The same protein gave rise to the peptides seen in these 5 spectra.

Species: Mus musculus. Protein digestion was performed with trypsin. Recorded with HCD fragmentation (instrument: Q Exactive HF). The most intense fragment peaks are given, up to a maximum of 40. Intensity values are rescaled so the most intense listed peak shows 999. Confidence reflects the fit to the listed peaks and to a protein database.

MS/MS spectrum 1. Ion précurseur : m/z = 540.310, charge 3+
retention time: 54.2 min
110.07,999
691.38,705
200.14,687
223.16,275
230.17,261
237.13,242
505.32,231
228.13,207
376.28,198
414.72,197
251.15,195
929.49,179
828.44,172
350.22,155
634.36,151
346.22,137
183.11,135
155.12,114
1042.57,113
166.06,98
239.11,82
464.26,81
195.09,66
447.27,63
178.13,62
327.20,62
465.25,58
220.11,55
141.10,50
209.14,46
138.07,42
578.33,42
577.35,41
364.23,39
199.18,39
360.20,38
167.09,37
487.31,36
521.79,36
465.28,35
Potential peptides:
  NLVHIITHGEEK[TMT6plex]	0.99
Peaks accounted for:
* 110.07 = Imm-H
* 167.09 = internal HG-CO
* 195.09 = internal HG
* 200.14 = a2+
* 209.14 = internal VH-CO
* 223.16 = internal HI-CO
* 228.13 = b2+
* 230.17 = intact tag
* 237.13 = internal VH
* 239.11 = internal TH
* 251.15 = internal HI
* 327.20 = b3+
* 350.22 = internal LVH
* 364.23 = internal HII
* 376.28 = y1+
* 414.72 = y5++
* 464.26 = b4+
* 465.25 = y6++
* 465.28 = internal HIIT
* 487.31 = y2-H2O+
* 505.32 = y2+
* 521.79 = y7++
* 577.35 = b5+
* 578.33 = y8++
* 634.36 = y3+
* 691.38 = y4+
* 828.44 = y5+
* 929.49 = y6+
* 1042.57 = y7+

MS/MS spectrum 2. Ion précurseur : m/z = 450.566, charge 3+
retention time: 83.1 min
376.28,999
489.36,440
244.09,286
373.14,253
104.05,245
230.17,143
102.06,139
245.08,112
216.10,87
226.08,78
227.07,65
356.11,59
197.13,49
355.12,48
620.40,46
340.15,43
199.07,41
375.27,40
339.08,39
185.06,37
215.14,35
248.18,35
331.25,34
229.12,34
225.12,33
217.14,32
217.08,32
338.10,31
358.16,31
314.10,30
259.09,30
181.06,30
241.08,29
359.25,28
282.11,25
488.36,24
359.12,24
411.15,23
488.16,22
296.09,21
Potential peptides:
  NEEIDEMIK[TMT6plex]	0.99
Peaks accounted for:
* 102.06 = Imm-E
* 104.05 = Imm-M
* 216.10 = a2+
* 217.08 = internal DE-CO
* 226.08 = b2-H2O+
* 227.07 = b2-NH3+
* 229.12 = internal ID
* 230.17 = intact tag
* 241.08 = internal EE-H2O
* 244.09 = b2+
* 245.08 = internal DE
* 259.09 = internal EE
* 340.15 = internal EID-H2O
* 355.12 = b3-H2O+
* 356.11 = b3-NH3+
* 358.16 = internal EID
* 359.25 = y1-NH3+
* 373.14 = b3+
* 376.28 = y1+
* 489.36 = y2+
* 620.40 = y3+

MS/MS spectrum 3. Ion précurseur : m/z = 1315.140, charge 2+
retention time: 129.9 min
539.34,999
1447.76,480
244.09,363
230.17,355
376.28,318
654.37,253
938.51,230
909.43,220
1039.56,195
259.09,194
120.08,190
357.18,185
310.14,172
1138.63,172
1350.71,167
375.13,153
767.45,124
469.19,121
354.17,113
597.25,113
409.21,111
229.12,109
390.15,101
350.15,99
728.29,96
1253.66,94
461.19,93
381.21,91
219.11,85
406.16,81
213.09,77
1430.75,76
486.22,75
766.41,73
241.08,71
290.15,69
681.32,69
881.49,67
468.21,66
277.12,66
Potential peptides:
  EEIDQMFAAFPPDVTGNLDYK[TMT6plex]	0.99
Peaks accounted for:
* 120.08 = Imm-F
* 213.09 = internal PD
* 219.11 = internal FA
* 229.12 = internal ID
* 230.17 = intact tag
* 241.08 = b2-H2O+
* 244.09 = internal DQ
* 259.09 = b2+
* 290.15 = internal FAA
* 310.14 = internal PPD
* 350.15 = internal MFA
* 354.17 = b3-H2O+
* 357.18 = internal IDQ
* 375.13 = internal DQM
* 376.28 = y1+
* 409.21 = internal PPDV
* 469.19 = b4-H2O+
* 486.22 = internal EIDQ
* 539.34 = y2+
* 597.25 = b5-H2O+
* 654.37 = y3+
* 728.29 = b6-H2O+
* 767.45 = y4+
* 881.49 = y5+
* 938.51 = y6+
* 1039.56 = y7+
* 1138.63 = y8+
* 1253.66 = y9+
* 1350.71 = y10+
* 1430.75 = y11-NH3+
* 1447.76 = y11+

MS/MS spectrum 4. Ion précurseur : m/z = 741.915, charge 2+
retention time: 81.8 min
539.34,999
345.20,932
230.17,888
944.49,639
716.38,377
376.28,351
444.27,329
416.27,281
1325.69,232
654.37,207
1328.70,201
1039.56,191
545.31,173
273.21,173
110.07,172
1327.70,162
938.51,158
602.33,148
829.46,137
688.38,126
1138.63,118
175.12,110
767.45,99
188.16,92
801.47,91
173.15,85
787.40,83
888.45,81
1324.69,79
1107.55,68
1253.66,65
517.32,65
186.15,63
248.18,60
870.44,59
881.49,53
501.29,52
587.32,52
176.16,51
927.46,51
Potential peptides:
  [TMT6plex]-DVTGNLDYK[TMT6plex]	0.99
Peaks accounted for:
* 230.17 = intact tag
* 345.20 = b1+
* 376.28 = y1+
* 416.27 = a2+
* 444.27 = b2+
* 517.32 = a3+
* 539.34 = y2+
* 545.31 = b3+
* 602.33 = b4+
* 654.37 = y3+
* 688.38 = a5+
* 716.38 = b5+
* 767.45 = y4+
* 801.47 = a6+
* 829.46 = b6+
* 881.49 = y5+
* 927.46 = b7-NH3+
* 938.51 = y6+
* 944.49 = b7+
* 1039.56 = y7+
* 1107.55 = b8+
* 1138.63 = y8+

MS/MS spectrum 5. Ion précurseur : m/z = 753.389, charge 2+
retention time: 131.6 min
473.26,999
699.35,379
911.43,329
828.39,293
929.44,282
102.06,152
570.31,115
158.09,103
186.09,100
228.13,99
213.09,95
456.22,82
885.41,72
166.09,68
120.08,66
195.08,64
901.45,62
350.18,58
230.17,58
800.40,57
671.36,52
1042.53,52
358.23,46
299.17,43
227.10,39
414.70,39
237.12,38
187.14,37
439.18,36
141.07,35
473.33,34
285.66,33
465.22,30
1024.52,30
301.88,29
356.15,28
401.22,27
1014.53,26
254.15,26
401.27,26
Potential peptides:
  [TMT6plex]-GADPEETILNAF	0.99
Peaks accounted for:
* 102.06 = Imm-E
* 120.08 = Imm-F
* 158.09 = internal NA-CO
* 166.09 = y1+
* 186.09 = internal NA
* 213.09 = internal DP
* 227.10 = internal PE
* 228.13 = internal LN
* 230.17 = intact tag
* 237.12 = y2+
* 299.17 = internal LNA
* 356.15 = internal PEE
* 358.23 = b2+
* 473.26 = b3+
* 570.31 = b4+
* 671.36 = a5+
* 699.35 = b5+
* 800.40 = a6+
* 828.39 = b6+
* 901.45 = a7+
* 911.43 = b7-H2O+
* 929.44 = b7+
* 1014.53 = a8+
* 1024.52 = b8-H2O+
* 1042.53 = b8+

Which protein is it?
Myosin regulatory light chain 2, ventricular/cardiac muscle isoform (Myl2, P51667).

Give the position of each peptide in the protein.
NEEIDEMIK (63-71), GADPEETILNAF (92-103), EEIDQMFAAFPPDVTGNLDYK (133-153), DVTGNLDYK (145-153), NLVHIITHGEEK (154-165).

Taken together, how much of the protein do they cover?
Residues covered: 54; residues in the protein: 166; coverage: 33%.